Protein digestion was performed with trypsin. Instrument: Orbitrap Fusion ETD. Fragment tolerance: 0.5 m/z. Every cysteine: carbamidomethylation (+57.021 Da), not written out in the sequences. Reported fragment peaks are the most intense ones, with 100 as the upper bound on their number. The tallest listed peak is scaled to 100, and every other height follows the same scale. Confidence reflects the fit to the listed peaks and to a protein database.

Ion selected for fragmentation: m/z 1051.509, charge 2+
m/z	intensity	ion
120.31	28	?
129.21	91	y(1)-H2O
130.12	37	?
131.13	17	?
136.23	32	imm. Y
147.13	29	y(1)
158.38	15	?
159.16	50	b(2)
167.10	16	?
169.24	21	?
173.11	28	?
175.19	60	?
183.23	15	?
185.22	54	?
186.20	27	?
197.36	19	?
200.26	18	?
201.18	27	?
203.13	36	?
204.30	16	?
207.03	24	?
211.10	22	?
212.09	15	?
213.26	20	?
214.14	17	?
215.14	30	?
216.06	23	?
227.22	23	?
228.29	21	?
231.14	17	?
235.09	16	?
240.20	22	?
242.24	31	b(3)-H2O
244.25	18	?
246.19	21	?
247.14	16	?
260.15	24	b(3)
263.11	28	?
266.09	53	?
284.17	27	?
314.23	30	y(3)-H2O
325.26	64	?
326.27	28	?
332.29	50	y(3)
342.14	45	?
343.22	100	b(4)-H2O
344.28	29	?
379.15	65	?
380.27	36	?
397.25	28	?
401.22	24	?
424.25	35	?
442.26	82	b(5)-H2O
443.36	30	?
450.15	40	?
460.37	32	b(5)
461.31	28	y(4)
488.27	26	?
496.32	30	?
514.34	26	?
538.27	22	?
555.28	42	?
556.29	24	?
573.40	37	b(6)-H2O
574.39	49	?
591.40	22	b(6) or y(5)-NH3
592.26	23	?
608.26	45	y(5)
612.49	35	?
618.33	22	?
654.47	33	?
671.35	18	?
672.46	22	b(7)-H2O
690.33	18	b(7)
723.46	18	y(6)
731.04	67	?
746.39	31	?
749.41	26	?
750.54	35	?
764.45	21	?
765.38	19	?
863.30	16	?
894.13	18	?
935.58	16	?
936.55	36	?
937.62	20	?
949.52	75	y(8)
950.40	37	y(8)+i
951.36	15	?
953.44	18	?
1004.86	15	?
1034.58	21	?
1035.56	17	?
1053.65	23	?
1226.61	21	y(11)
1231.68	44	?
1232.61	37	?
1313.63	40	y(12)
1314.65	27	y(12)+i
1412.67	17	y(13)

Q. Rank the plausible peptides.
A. SATTVMVVSGGYPEDFEKGK (very strong, 99%)